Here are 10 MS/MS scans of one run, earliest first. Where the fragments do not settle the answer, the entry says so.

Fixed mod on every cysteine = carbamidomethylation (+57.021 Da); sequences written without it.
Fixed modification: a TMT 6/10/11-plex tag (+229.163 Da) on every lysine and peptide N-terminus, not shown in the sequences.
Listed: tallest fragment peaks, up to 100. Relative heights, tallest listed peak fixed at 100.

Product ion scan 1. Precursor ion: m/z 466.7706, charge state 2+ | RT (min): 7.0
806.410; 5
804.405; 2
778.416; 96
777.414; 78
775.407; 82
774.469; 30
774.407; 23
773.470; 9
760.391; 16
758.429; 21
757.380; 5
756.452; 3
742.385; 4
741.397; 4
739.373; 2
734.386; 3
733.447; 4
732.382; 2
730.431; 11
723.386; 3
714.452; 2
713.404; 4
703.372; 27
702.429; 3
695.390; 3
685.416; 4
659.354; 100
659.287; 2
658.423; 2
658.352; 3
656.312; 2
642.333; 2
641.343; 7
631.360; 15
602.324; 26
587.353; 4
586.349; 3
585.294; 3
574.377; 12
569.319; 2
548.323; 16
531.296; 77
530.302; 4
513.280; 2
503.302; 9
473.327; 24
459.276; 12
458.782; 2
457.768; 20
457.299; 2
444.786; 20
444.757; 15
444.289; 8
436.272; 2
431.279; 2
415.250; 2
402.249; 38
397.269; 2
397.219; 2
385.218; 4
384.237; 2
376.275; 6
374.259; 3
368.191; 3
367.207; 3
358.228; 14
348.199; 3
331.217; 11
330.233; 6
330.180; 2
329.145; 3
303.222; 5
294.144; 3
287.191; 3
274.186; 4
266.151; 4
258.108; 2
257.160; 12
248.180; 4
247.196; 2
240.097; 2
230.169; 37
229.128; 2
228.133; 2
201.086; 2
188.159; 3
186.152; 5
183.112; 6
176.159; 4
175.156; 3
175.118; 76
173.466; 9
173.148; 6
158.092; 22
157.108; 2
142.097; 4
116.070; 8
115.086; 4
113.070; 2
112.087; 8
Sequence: unidentified

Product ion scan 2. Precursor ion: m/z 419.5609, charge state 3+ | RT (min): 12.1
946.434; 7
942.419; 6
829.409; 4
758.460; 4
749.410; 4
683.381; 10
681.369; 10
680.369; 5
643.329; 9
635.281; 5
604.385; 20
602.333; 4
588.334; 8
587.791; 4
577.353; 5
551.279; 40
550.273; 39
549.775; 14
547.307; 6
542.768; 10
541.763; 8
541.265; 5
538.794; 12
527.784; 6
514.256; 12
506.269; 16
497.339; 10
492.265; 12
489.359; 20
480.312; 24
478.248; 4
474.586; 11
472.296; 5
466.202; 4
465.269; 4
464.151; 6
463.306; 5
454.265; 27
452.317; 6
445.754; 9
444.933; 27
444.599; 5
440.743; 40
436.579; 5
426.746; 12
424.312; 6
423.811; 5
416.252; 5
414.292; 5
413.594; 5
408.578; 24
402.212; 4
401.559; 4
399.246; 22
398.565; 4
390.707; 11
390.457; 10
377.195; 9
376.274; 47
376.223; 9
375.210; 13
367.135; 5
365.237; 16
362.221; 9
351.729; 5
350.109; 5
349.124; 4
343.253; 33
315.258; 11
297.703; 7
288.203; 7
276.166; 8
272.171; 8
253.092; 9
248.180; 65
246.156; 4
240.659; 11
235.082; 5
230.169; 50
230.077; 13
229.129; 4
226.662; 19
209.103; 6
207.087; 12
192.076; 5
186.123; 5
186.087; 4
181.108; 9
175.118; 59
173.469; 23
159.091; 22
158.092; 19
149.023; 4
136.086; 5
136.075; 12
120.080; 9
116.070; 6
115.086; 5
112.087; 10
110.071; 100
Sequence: no confident match

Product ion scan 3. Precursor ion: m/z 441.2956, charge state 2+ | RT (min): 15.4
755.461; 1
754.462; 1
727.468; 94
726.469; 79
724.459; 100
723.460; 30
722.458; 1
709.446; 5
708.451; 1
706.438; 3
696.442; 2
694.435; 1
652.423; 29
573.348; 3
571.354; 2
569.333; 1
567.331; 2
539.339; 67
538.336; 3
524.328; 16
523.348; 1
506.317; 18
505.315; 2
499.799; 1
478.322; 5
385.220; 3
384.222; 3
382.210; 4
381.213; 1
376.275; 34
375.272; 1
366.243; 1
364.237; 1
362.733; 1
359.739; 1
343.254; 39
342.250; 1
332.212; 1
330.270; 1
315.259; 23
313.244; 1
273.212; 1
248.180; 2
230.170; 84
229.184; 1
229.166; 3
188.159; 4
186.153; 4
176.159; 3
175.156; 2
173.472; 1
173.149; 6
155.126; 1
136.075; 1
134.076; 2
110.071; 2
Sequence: unidentified

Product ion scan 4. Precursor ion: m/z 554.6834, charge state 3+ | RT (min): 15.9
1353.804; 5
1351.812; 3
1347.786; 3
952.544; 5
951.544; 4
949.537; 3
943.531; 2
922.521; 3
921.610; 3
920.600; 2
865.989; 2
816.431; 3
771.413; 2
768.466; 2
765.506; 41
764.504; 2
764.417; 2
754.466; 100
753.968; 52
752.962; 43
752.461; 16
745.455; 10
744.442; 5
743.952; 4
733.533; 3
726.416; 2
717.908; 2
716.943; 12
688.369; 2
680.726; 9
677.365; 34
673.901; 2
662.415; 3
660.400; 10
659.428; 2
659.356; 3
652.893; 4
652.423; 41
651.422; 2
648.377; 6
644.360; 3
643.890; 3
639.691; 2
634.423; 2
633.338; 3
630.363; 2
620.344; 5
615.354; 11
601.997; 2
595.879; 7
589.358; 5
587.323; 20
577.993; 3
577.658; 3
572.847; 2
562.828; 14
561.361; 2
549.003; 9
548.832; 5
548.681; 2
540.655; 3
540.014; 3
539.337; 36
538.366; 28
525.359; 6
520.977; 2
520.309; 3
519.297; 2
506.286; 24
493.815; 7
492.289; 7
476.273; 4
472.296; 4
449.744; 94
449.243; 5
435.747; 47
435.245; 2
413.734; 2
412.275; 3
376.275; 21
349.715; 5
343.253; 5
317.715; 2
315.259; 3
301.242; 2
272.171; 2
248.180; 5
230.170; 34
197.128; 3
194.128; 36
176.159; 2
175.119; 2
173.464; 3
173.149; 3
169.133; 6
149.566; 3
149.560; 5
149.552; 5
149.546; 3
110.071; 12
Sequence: LEDTQIKK
ID confidence: 90%
Runners-up: nothing close
Calculated mass: 1661.0332 Da; Mass error: -2.9 ppm; Share of listed intensity explained: 15%; Bond coverage: 7 of 7
Annotation: 230.170 -> cleaved tag, 315.259 -> a1, 343.253 -> b1, 376.275 -> y1, 472.296 -> b2, 538.366 -> y5^2, 548.681 -> parent-18^3, 549.003 -> parent-17^3, 587.323 -> b3, 595.879 -> y6^2, 643.890 -> b7^2, 660.400 -> y7^2, 688.369 -> b4, 733.533 -> y2, 816.431 -> b5

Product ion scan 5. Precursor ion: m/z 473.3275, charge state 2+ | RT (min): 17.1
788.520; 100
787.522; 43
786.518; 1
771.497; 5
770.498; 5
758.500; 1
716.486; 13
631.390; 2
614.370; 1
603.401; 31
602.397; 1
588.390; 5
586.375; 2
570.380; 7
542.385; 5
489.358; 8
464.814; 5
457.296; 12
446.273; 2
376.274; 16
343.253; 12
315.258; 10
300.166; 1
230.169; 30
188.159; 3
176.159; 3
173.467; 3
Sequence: not identified

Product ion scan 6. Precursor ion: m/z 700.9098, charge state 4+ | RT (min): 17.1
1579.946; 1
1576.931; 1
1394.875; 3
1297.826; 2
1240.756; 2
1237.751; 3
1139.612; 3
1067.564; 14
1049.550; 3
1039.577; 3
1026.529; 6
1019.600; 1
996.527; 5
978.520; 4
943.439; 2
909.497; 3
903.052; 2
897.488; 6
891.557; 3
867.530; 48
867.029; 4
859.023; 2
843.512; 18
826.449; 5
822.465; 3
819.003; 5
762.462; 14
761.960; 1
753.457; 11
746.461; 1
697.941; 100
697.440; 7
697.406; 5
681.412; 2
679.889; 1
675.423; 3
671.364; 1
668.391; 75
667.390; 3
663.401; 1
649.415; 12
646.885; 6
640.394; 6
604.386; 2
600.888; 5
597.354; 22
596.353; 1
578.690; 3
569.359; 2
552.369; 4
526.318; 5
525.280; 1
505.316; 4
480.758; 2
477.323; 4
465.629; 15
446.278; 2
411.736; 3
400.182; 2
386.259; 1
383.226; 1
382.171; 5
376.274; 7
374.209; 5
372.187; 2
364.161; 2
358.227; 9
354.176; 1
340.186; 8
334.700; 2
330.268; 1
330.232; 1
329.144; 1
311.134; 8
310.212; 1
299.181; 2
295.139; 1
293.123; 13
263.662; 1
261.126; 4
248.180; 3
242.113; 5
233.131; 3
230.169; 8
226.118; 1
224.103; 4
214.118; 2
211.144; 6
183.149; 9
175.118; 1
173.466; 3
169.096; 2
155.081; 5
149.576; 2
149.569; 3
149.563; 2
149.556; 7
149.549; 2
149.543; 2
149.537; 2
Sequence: unknown

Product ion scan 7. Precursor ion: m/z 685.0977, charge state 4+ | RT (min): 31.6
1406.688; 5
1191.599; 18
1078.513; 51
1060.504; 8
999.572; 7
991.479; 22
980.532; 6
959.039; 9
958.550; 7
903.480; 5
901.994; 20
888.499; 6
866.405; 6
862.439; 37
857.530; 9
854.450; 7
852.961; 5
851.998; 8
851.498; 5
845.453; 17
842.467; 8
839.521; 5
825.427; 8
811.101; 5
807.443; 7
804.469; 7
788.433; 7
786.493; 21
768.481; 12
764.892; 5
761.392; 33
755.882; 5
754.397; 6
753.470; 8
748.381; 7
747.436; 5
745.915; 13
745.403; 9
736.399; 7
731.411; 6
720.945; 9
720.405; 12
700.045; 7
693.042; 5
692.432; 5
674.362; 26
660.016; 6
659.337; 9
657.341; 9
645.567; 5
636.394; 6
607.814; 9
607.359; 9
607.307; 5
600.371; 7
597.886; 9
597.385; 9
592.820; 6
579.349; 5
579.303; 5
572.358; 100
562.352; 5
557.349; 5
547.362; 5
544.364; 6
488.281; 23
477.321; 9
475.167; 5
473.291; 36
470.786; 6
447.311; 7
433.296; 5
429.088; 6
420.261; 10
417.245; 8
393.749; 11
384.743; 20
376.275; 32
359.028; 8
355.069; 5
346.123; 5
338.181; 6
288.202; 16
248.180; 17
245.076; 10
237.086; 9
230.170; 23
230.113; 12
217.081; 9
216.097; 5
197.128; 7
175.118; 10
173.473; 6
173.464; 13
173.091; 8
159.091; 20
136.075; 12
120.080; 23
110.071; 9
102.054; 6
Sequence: ATAVITATEDESQLSETSWAELR
ID confidence: 99%
Runners-up: nothing close
Calculated mass: 2736.3657 Da; Mass error: -1.5 ppm; Share of listed intensity explained: 47%; Bond coverage: 15 of 22
Annotation: 102.054 -> immonium E, 159.091 -> immonium W, 173.091 -> internal TA, 175.118 -> y1, 216.097 -> internal SQ, 217.081 -> internal ES, 230.170 -> cleaved tag, 245.076 -> internal ED, 288.202 -> y2, 346.123 -> internal TED, 417.245 -> y3, 473.291 -> b3, 475.167 -> internal TEDE, 488.281 -> y4, 544.364 -> a4, 572.358 -> b4, 674.362 -> y5, 761.392 -> y6, 768.481 -> b6-18, 786.493 -> b6, 839.521 -> b7-18, 857.530 -> b7, 862.439 -> y7, 991.479 -> y8, 1060.504 -> y9-18, 1078.513 -> y9, 1191.599 -> y10, 1406.688 -> y12

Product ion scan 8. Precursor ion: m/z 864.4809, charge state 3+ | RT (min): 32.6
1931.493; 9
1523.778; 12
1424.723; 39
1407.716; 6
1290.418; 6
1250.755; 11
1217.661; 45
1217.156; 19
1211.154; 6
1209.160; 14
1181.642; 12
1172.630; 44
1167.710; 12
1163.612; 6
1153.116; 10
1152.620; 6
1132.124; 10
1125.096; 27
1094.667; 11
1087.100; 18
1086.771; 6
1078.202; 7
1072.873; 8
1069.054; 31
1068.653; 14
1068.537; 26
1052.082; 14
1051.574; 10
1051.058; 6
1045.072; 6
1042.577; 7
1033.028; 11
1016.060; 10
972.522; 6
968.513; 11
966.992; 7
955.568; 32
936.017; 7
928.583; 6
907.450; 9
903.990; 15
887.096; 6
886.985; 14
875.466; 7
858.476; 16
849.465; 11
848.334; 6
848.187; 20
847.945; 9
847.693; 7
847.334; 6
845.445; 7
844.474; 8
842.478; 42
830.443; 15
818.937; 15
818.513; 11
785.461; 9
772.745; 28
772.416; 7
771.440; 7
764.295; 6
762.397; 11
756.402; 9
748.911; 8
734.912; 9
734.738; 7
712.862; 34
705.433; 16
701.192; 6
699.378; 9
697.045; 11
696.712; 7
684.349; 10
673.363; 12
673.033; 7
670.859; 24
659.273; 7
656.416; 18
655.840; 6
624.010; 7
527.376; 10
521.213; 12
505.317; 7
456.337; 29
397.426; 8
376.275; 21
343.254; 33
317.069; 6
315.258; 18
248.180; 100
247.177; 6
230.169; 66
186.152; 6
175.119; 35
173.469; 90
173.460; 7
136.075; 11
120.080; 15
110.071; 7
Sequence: unknown

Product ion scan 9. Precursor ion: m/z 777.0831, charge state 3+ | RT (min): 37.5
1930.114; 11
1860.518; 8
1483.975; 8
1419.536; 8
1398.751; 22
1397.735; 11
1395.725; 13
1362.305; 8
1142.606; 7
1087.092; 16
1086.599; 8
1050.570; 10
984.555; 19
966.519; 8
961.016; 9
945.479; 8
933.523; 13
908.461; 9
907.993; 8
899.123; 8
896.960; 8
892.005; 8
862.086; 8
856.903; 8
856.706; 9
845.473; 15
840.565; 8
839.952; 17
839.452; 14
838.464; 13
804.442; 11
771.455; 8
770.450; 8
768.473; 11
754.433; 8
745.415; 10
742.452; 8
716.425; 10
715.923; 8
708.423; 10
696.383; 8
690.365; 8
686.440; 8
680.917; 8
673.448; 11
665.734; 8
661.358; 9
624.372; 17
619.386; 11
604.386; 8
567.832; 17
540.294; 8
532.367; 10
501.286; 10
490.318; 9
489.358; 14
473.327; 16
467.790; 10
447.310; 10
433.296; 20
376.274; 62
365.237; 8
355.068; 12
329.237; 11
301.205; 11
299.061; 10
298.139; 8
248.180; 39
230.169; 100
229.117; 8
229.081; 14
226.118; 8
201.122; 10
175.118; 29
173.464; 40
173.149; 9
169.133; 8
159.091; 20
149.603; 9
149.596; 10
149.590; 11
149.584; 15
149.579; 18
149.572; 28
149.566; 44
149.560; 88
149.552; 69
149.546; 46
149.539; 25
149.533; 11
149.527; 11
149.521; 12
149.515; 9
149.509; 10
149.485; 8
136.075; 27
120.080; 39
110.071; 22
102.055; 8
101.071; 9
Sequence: no confident match

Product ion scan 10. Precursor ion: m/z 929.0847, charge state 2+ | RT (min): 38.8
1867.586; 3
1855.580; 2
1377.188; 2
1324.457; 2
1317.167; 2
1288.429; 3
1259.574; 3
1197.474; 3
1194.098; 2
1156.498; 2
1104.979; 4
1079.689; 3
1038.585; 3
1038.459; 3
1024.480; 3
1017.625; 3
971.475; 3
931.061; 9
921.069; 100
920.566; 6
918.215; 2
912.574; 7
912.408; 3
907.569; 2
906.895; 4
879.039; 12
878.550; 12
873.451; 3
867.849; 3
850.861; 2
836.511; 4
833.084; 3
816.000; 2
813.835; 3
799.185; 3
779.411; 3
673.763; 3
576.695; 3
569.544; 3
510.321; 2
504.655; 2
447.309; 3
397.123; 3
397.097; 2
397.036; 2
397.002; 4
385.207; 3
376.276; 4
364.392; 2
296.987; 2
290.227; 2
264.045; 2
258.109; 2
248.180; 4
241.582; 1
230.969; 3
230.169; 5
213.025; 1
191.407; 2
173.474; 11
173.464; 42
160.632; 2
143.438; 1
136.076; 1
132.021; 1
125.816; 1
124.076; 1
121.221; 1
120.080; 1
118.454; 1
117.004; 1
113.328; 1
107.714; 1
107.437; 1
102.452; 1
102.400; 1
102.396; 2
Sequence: no reliable match

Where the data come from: The sample under study is from Thermochaetoides thermophila. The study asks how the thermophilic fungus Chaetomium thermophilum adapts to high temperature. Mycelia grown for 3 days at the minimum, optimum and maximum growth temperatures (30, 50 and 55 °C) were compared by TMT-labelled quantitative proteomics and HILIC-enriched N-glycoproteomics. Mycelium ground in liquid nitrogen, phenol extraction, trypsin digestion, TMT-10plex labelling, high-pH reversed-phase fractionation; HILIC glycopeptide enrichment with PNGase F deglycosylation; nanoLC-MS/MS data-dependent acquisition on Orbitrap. The sample: strain: CGMCC 3.17990; material: mycelium; medium: CCM medium; time: 3 days growth; temperature: 30, 50 and 55 °C mixed in one TMT set; fraction: 5. Digestion enzyme: trypsin. MS instrument: Q Exactive Plus | fragmentation: HCD.